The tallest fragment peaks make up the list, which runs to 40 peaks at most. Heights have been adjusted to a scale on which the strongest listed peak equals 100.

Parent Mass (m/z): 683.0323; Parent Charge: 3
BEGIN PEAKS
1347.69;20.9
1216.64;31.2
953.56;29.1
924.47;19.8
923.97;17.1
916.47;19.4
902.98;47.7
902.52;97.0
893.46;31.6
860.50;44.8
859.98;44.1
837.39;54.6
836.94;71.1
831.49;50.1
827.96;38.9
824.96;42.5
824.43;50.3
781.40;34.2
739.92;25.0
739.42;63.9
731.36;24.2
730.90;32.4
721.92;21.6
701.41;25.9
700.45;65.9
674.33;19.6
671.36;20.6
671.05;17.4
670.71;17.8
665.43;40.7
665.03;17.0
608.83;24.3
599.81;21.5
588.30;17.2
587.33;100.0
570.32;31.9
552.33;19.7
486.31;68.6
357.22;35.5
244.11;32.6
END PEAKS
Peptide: AASVAGLMITTEAMITELPK (0.99)
PTMs: none; Molecular formula: C89H155N21O29S2; Monoisotopic mass: 2046.0741 Da; Precursor error: +0.5 ppm; Bonds covered: 10 of 19; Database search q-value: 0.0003; Protein: Chaperonin GroEL (groEL, A0A1E7YW66); Residues: 507-526; Observed mass: 2046.075 Da
Marked peaks:
ion	m/z
y2 +PK	244.11
y3 +L	357.22
y4 +E	486.31
y5 +T	587.33
y6 +I	700.45
y7 +M	831.49
y8 +A	902.52
y13^2	739.42
y15^2 +GL	824.43
y16^2 +A	859.98
b7	570.32
b13	1216.64
b14 +M	1347.69
b15^2 +I	730.90
b16^2 +T	781.40
y12-H2O^2	665.03
b7-H2O	552.33
b13-H2O^2	599.81
b15-H2O^2	721.92
b17-H2O^2	836.94
b18-H2O^2	893.46
b14^2 or y12^2	674.33
y5 13C	588.30

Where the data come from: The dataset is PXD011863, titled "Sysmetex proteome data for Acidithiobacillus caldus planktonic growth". Species: Acidithiobacillus caldus. Part of a biomining project studying planktonic and mineral-attached (biofilm) cells of acidophilic bacteria during chalcopyrite bioleaching, alone or in combinations and inoculation orders. This dataset holds proteomes of planktonic Acidithiobacillus caldus cells. Recorded for this sample: material: planktonic cells. Enzyme: trypsin. Acquired on LTQ Orbitrap Elite. Fragments were measured at unit resolution, so match them within 0.5 m/z.